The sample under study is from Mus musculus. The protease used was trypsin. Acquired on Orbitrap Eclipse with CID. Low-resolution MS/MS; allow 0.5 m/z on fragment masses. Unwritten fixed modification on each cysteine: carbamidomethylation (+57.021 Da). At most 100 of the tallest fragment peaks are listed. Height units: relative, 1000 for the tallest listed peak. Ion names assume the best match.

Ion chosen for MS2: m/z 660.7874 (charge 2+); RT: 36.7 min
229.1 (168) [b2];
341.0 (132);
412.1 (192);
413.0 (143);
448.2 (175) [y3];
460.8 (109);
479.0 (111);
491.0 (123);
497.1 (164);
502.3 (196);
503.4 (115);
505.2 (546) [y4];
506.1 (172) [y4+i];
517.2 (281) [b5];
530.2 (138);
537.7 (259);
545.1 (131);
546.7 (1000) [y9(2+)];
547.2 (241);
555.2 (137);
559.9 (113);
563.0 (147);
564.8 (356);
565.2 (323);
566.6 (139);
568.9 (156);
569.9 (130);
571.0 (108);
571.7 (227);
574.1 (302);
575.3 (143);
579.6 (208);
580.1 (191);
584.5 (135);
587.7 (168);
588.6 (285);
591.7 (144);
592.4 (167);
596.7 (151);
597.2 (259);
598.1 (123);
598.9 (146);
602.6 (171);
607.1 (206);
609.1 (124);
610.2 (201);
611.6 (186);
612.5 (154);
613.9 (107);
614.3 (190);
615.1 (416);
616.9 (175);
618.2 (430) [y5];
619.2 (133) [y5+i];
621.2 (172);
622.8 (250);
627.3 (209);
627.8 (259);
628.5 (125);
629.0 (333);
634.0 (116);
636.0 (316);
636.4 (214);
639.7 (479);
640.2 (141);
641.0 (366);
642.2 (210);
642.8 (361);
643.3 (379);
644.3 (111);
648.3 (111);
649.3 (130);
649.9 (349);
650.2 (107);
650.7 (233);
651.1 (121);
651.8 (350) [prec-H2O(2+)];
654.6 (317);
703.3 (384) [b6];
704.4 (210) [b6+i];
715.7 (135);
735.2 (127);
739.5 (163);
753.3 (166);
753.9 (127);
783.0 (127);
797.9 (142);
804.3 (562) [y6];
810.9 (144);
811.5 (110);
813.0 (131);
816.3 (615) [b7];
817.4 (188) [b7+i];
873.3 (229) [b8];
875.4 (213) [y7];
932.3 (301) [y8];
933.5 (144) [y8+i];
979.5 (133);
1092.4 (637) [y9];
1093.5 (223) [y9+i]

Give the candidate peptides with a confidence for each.
VECGAWIGYEH
Posterior probability: 99%
Runners-up: none

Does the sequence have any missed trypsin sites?
It has none.